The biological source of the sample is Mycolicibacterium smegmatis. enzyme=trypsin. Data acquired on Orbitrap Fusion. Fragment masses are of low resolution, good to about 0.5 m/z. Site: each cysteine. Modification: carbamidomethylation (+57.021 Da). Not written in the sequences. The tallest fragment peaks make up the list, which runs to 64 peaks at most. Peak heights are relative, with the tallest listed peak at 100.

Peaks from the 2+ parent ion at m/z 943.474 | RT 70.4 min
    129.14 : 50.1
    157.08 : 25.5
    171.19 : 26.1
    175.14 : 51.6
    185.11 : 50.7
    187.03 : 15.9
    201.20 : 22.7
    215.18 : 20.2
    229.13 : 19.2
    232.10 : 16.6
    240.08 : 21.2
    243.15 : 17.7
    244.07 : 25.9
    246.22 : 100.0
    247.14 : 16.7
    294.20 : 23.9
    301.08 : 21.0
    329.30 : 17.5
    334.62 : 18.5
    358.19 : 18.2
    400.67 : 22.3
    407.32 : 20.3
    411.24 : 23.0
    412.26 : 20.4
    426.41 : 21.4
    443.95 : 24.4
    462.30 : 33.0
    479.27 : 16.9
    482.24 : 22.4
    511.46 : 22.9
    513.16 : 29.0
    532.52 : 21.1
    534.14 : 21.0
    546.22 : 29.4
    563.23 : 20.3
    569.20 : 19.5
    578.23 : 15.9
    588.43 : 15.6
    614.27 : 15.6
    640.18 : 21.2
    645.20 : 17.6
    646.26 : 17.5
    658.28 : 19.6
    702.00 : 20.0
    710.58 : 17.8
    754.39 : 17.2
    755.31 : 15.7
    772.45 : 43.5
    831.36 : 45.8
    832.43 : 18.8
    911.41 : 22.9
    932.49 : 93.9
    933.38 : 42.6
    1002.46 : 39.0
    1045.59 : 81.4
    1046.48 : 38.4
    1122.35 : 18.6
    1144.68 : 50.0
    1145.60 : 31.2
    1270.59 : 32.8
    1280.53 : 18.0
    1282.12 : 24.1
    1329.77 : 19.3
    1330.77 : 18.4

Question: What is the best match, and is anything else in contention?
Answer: IAEQDGQVITWVQGDAR
ID confidence: 99%

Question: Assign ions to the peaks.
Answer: 157.08 is a2 or y1-H2O; 175.14 is y1; 185.11 is b2; 229.13 is y2-NH3; 246.22 is y2; 546.22 is y5; 614.27 is b6; 831.36 is y7; 832.43 is y7 13C; 932.49 is y8; 933.38 is y8 13C; 1045.59 is y9; 1046.48 is y9 13C; 1144.68 is y10; 1145.60 is y10 13C; 1329.77 is y12; 1330.77 is y12 13C

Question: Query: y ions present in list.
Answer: y1, y2, y5, y7, y8, y9, y10 and y12.

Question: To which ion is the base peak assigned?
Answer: The m/z 246.22 peak is y2, meaning the last 2 residues (AR), charge 1+.

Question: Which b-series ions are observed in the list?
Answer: b2 and b6.

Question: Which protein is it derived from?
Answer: Methyltransferase type 11 (MSMEI_4029, I7G4F7), residues 117 to 133 (shared; other genes: 1).